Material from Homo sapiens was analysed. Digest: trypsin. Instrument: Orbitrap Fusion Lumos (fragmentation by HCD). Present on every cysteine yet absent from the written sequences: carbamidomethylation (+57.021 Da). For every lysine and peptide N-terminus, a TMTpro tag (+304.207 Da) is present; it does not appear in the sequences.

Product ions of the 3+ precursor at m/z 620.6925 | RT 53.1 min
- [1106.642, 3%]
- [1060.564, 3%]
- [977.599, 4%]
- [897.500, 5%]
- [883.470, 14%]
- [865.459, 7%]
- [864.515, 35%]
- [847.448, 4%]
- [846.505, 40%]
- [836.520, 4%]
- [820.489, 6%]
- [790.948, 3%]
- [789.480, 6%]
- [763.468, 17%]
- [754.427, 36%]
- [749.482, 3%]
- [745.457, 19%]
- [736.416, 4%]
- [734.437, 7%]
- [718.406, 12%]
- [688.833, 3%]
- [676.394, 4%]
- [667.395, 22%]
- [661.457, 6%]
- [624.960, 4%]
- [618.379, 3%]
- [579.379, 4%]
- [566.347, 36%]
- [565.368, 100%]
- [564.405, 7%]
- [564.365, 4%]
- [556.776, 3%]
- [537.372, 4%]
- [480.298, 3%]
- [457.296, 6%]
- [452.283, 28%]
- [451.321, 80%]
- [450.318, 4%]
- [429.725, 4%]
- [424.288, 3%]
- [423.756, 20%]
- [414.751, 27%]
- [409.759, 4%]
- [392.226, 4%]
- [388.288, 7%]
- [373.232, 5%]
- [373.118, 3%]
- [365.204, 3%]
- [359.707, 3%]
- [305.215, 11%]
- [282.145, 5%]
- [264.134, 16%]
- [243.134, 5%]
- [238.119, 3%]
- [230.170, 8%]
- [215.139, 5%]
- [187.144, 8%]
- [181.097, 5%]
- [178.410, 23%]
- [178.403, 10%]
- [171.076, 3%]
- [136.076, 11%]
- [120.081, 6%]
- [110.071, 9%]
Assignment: FLPTTLESTDK
Confidence: confident
PTMs: only the fixed ones; Formula: C72[13C]14H140N14[15N]4O26; Bonds covered: 9 of 10; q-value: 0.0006; Protein: Zinc finger MYM-type protein 3 (ZMYM3, Q14202); Residues: 901-911; Species: Homo sapiens; Observed mass: 1859.056 Da
Identified fragments:
451.321	y1
566.347	y2
667.395	y3
754.427	y4
883.470	y5
452.283	b1
565.368	b2
763.468	b4
864.515	b5
977.599	b6
1106.642	b7
736.416	y4-H2O
865.459	y5-H2O
745.457	b4-H2O
846.505	b5-H2O
424.288	a1
537.372	a2
836.520	a5
187.144	TL-CO internal
215.139	TL internal
243.134	LE internal
120.081	Imm-F
305.215	cleaved tag